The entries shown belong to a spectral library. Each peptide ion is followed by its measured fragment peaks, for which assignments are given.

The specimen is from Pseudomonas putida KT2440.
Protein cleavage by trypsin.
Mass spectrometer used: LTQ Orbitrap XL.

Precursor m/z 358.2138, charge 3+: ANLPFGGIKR
> (84.081, 4) immonium K-NH3
> (85.011, 69)
> (86.097, 100) immonium L/I
> (103.021, 51)
> (110.071, 13)
> (120.081, 14) immonium F
> (129.102, 16)
> (134.993, 16)
> (141.065, 9)
> (143.117, 52)
> (147.112, 25)
> (169.060, 21) b2-NH3
> (175.119, 17) y1
> (186.087, 53) b2
> (200.139, 4) y3-NH3++
> (217.134, 37)
> (339.207, 17) y6++
> (347.068, 14)
> (387.733, 69) y7++
> (442.983, 54)
> (530.341, 54) y5
> (677.407, 39) y6
> (774.455, 8) y7
Certainty: firm